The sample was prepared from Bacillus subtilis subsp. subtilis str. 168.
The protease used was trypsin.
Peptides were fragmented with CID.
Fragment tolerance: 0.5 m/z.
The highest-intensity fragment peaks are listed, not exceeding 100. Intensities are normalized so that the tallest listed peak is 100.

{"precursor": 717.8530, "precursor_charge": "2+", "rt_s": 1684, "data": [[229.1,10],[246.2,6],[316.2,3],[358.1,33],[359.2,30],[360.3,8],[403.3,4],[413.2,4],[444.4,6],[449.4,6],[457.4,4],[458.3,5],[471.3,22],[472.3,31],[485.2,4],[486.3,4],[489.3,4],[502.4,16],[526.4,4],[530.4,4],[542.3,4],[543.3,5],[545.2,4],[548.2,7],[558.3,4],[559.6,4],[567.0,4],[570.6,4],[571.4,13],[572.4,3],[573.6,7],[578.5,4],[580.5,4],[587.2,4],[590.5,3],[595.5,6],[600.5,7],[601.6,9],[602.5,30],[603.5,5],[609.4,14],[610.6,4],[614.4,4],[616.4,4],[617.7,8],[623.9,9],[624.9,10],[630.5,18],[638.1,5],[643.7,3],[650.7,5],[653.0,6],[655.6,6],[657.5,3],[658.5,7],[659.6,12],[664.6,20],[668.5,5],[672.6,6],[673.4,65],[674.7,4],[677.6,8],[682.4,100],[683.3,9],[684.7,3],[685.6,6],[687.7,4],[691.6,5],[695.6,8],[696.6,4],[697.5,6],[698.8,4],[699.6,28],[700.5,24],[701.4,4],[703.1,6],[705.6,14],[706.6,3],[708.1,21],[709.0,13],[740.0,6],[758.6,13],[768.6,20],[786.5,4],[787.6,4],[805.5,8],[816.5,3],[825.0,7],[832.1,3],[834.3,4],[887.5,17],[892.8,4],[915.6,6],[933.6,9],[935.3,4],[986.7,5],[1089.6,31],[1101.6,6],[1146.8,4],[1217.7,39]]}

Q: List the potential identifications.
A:
#1 VSFDVEQGARGAQA | 0.99

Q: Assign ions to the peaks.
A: 316.2: b3-H2O, 449.4: b4, 502.4: y5, 530.4: b5-H2O, 609.4: b12²⁺, 624.9: y12²⁺, 630.5: y7, 659.6: y13-H2O²⁺ or b6-H2O, 673.4: b13²⁺, 677.6: b6, 758.6: y8, 805.5: b7, 887.5: y9, 915.6: b9-H2O, 933.6: b9, 986.7: y10, 1089.6: b10, 1101.6: y11, 1146.8: b11, 1217.7: b12

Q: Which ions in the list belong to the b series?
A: b4, b6, b7, b9, b10, b11, b12 and b13.

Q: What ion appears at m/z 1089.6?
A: The m/z 1089.6 peak is b10, meaning the first 10 residues (VSFDVEQGAR), charge 1+.

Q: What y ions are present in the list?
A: y5, y7, y8, y9, y10, y11 and y12.